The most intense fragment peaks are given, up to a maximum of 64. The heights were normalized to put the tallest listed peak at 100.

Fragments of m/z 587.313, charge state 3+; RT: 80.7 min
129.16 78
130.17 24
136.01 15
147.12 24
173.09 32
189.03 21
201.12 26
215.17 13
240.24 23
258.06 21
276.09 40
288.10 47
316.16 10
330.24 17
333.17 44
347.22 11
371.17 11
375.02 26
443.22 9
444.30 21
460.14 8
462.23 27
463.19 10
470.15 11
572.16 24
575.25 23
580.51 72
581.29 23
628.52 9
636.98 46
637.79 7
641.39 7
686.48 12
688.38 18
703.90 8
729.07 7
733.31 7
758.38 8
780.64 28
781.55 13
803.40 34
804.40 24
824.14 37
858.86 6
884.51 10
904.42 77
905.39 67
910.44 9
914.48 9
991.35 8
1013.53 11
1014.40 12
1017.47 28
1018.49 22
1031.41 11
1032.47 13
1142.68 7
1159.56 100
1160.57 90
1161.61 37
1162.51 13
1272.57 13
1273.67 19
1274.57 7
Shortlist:
- LSGMVLPALREWMEK [secure]
Mods: none
Elemental formula: C79H130N20O21S2
Calculated monoisotopic mass: 1758.9161 Da
Intensity explained: 46%
Observed mass: 1758.917 Da
Assigned peaks:
129.16 78 y1-H2O
130.17 24 ?
136.01 15 ?
147.12 24 y1
173.09 32 a2
189.03 21 ?
201.12 26 b2
215.17 13 ?
240.24 23 b3-H2O
258.06 21 b3
276.09 40 y2
288.10 47 ?
316.16 10 ?
330.24 17 ?
333.17 44 ?
347.22 11 ?
371.17 11 b4-H2O
375.02 26 ?
443.22 9 ?
444.30 21 ?
460.14 8 a5
462.23 27 ?
463.19 10 ?
470.15 11 b5-H2O
572.16 24 ?
575.25 23 y4-H2O or b11-H2O++
580.51 72 y9++
581.29 23 ?
628.52 9 ?
636.98 46 y10++
637.79 7 ?
641.39 7 ?
686.48 12 y11++
688.38 18 ?
703.90 8 ?
729.07 7 ?
733.31 7 ?
758.38 8 ?
780.64 28 y13++
781.55 13 ?
803.40 34 ?
804.40 24 ?
824.14 37 y14++
858.86 6 ?
884.51 10 ?
904.42 77 ?
905.39 67 ?
910.44 9 ?
914.48 9 ?
991.35 8 y7
1013.53 11 ?
1014.40 12 ?
1017.47 28 ?
1018.49 22 ?
1031.41 11 ?
1032.47 13 ?
1142.68 7 y9-NH3
1159.56 100 y9
1160.57 90 y9 13C
1161.61 37 ?
1162.51 13 ?
1272.57 13 y10
1273.67 19 ?
1274.57 7 ?

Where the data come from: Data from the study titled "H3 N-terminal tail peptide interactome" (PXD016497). This sample is of Xenopus laevis origin. Experimental condition: material: egg extract; extract: biotinylated H3.3 N-terminal tail peptide pull-down, streptavidin beads. Peptides were generated by digestion with trypsin. Fragmentation by HCD; spectra measured on Orbitrap Fusion. Low-resolution MS/MS; allow 0.5 m/z on fragment masses.